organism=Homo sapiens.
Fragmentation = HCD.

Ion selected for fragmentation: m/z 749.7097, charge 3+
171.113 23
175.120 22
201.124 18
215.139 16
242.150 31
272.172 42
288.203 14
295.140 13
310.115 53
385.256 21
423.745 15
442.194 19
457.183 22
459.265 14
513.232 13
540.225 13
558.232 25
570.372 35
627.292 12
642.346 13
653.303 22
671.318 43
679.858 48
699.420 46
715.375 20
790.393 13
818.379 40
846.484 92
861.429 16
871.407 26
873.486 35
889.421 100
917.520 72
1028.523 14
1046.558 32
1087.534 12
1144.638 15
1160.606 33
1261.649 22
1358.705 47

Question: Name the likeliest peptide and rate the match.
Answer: DGHFTLFAPTNEAFEKLPRG, secure

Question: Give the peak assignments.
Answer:
ion	m/z
TL internal	215.139
b3	310.115
y7^2+	423.745
PTNE internal	442.194
b4	457.183
y8^2+	459.265
PTNEA internal	513.232
b5-H2O	540.225
b5	558.232
y5	570.372
b6-H2O	653.303
b6	671.318
y12^2+	679.858
y6	699.420
y13^2+	715.375
a7	790.393
b7	818.379
y7	846.484
a8	861.429
b8-H2O	871.407
b8	889.421
y8	917.520
y9	1046.558
y10	1160.606
y11	1261.649
y12	1358.705

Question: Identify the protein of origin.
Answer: Periostin (POSTN, Q15063), residues 266 to 285.

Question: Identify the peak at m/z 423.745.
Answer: At m/z 423.745 the ion is y7^2+, which denotes the last 7 residues (FEKLPRG), charge 2+.

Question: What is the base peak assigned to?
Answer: The signal at m/z 889.421 corresponds to b8, namely the first 8 residues (DGHFTLFA), charge 1+.